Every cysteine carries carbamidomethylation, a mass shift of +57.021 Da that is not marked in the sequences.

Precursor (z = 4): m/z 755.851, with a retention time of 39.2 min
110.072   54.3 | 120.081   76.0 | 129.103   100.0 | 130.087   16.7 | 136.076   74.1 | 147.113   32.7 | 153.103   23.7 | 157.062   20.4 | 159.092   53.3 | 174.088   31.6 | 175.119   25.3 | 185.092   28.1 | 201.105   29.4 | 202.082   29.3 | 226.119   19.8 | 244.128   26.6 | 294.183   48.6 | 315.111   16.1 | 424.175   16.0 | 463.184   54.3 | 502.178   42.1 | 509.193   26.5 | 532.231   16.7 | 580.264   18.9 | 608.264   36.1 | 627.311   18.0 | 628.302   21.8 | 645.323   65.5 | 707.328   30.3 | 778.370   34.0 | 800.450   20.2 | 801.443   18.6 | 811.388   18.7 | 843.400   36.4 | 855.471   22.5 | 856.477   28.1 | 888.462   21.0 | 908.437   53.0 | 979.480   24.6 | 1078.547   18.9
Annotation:
110.072,immonium H
120.081,immonium F
129.103,y1-H2O
130.087,y1-NH3
136.076,immonium Y
147.113,y1
174.088,a2
185.092,internal PS
202.082,b2
244.128,internal DK
294.183,y2
315.111,internal PGC
463.184,internal PSYD
502.178,internal PSSDD
509.193,internal PGCHG
532.231,b5
608.264,internal PGCHGV
627.311,b6-H2O
628.302,b6-NH3
645.323,b6
707.328,y6-NH3
811.388,y7
843.400,y16++
908.437,y8
979.480,y9
1078.547,y10
Ranking: {"NSSDKIPSYDPMPGCHGVVAPSSDDIFK": "strong"}
Chemical formula: C130H198N34O45S2; Share of listed intensity explained: 74%

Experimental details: Sample details: run type: standard. The data were collected using HCD fragmentation. These are synthetic peptides, not a digest.